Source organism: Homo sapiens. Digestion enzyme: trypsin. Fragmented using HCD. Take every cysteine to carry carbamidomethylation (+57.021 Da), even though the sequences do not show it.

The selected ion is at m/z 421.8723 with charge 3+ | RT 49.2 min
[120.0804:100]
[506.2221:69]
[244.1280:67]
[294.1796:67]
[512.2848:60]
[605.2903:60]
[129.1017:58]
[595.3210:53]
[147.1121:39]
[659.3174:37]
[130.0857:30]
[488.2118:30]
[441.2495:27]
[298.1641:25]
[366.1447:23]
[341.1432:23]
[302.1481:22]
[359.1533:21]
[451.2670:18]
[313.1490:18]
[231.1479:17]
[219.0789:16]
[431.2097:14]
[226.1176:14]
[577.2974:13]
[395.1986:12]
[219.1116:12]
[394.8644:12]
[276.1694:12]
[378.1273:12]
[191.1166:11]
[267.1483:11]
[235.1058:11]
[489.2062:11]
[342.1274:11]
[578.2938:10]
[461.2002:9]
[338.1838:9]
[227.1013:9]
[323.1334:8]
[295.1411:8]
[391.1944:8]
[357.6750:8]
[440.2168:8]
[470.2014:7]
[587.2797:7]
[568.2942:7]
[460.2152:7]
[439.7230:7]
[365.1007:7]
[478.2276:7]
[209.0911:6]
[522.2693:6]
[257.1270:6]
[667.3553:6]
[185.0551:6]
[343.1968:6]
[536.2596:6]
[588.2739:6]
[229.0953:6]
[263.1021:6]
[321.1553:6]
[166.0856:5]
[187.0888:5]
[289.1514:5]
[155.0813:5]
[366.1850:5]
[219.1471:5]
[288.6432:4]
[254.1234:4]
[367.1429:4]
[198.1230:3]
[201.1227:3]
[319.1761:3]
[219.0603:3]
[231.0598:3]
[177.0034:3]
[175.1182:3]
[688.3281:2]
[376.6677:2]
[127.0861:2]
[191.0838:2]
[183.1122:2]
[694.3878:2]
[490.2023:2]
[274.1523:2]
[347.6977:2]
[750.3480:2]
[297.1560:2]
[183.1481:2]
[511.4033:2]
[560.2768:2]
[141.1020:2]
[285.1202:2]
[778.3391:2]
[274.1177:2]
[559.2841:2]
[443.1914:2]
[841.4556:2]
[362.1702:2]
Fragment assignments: 147.1121 (y1 +K), 294.1796 (y2 +F), 441.2495 (y3 +F), 512.2848 (y4 +A), 659.3174 (y5 +M(ox)), 244.1280 (b2 +KD), 359.1533 (b3 +D), 506.2221 (b4 +F), 605.2903 (b5 +V), 376.6677 (b6^2+ +M(ox)), 129.1017 (y1-H2O), 130.0857 (y1-NH3), 276.1694 (y2-H2O), 595.3210 (y5-CH4SO), 694.3878 (y6-CH4SO), 841.4556 (y7-CH4SO), 226.1176 (b2-H2O), 227.1013 (b2-NH3), 341.1432 (b3-H2O), 342.1274 (b3-NH3), 488.2118 (b4-H2O), 587.2797 (b5-H2O), 688.3281 (b6-CH4SO), 478.2276 (a4), 577.2974 (a5), 191.0838 (int M(ox)A-CO), 191.1166 (int AF-CO), 219.0789 (int M(ox)A), 219.1116 (int AF), 231.0598 (int DD), 235.1058 (int DF-CO), 263.1021 (int DF), 267.1483 (int FF-CO), 295.1411 (int FF), 362.1702 (int DFV), 366.1447 (int M(ox)AF), 378.1273 (int DDF), 120.0804 (immonium F)
Ranked matches:
- KDDFVM(ox)AFFK (confidence 99%)
PTMs: oxidation on M6; Chemical formula: C60H86N12O16S; Calculated monoisotopic mass: 1262.6005 Da; Explained intensity: 70%; Cleavages seen: 8 of 9; Organism: Homo sapiens; Measured neutral mass: 1262.595 Da; Residues whose order the peaks leave open: K1-D2